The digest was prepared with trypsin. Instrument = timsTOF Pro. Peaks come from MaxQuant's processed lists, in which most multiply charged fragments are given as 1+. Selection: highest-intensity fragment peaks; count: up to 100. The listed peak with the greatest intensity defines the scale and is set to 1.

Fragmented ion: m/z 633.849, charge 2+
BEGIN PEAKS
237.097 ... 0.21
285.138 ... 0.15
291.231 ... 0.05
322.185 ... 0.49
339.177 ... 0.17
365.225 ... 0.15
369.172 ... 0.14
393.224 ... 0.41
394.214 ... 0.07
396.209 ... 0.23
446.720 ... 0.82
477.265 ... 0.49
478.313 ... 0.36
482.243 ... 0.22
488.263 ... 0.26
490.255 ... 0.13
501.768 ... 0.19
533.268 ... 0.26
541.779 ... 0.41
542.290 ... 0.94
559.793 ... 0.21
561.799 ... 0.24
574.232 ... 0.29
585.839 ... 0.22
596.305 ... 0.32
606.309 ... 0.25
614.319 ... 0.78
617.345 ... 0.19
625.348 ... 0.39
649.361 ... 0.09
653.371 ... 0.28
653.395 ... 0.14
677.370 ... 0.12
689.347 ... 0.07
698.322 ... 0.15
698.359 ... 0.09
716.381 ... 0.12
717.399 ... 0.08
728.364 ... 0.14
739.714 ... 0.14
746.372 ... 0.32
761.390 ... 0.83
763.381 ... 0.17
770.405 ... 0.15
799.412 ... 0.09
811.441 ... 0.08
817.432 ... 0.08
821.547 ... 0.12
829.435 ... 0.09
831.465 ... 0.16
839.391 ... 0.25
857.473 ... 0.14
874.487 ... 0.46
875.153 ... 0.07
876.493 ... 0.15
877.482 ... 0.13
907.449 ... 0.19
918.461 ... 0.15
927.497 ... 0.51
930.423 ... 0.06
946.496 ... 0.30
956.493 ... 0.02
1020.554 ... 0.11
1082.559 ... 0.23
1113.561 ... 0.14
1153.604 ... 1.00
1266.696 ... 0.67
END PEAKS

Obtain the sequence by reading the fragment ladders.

Given a precursor m/z of 633.849 and a charge of 2+, the neutral mass equals 1265.683 Da.

y ions, from the C-terminus, starting at water plus a proton (19.018):
y? 477.265: +458.247 = an unresolved gap
y? 614.319: +137.054 = H
y? 761.390: +147.071 = F
y? 1082.559: +321.169 = an unresolved gap
y? 1153.604: +71.045 = A
Final y -> MH+: 113.09 = L/I

With a proton (1.007) as the starting point, the b ladder from the N-terminus reads:
b? 322.185: +321.178 = an unresolved gap
b? 393.224: +71.039 = A
b? 653.371: +260.147 = a gap that may be F + L/I (this step gives no order)

Across the two ladders, b 322.185 to the complement of y 1082.559: 137.05 = H
Across the two ladders, b 393.224 to the complement of y 761.390: 113.08 = L/I

That gives LAHALFH<458.247>; these steps do not settle the rest. Each L may be isoleucine.

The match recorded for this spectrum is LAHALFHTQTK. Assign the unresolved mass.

458.247 = TQTK (calculated 458.249)
Peptide mass: 1265.688 Da (calculated).

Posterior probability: 99%
Matched peaks:
1153.604	y10
761.390	y6
614.319	y5
927.497	y8-H2O
477.265	y4
322.185	b3
393.224	b4
541.779	y9++
596.305	y5-H2O
653.371	b6
533.268	y9-NH3++
1082.559	y9
365.225	a4